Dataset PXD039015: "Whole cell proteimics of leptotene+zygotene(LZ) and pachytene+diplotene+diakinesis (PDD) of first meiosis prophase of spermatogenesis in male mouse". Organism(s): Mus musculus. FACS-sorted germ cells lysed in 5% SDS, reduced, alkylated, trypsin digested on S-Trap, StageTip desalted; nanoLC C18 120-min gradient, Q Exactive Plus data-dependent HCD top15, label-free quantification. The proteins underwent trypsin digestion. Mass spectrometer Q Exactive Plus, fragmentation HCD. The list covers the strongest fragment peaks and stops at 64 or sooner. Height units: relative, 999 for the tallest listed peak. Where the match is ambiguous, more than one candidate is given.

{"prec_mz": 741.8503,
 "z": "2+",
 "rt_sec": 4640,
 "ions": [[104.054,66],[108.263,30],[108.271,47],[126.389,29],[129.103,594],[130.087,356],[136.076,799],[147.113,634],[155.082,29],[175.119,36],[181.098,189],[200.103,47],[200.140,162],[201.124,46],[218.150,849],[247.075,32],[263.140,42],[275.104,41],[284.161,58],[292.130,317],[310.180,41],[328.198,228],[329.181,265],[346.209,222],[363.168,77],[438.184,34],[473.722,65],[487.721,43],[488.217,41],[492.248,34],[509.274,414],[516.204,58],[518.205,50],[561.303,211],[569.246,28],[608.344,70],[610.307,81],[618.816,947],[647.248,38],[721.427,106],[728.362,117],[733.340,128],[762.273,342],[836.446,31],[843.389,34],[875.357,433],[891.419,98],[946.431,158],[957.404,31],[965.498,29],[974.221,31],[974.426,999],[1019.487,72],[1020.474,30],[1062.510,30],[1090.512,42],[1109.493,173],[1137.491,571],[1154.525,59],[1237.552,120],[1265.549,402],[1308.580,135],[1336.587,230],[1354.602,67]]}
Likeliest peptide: MDDREDLVYQAK [99%]
Modifications: none | Formula: C62H99N17O23S | Error: +2.7 ppm | Cleavages seen: 10 of 11 | Species: Mus musculus | Order not shown by the fragments: M1-D2
Annotation: 974.426 (b8), 618.816 (y10²⁺), 218.150 (y2), 136.076 (imm Y), 147.113 (y1), 129.103 (y1-H2O), 1137.491 (b9), 875.357 (b7), 509.274 (y4), 1265.549 (b10), 130.087 (y1-NH3), 762.273 (b6), 292.130 (internal-YQ), 329.181 (y3-NH3), 1336.587 (b11), 328.198 (y3-H2O), 346.209 (y3), 561.303 (y9²⁺), 1109.493 (a9), 200.140 (y2-H2O), 946.431 (a8), 733.340 (prec-NH3²⁺), 1237.552 (a10), 721.427 (y6), 610.307 (y10-NH3²⁺), 363.168 (internal-YQA), 608.344 (y5), 104.054 (imm M), 516.204 (internal-DDRE), 518.205 (b4), 200.103 (internal-QA), 201.124 (y2-NH3), 487.721 (b8²⁺), 263.140 (internal-VY), 647.248 (b5), 492.248 (y4-NH3), 438.184 (b7²⁺), 247.075 (b2), 836.446 (y7), 957.404 (b8-NH3), 965.498 (y8), 569.246 (b9²⁺)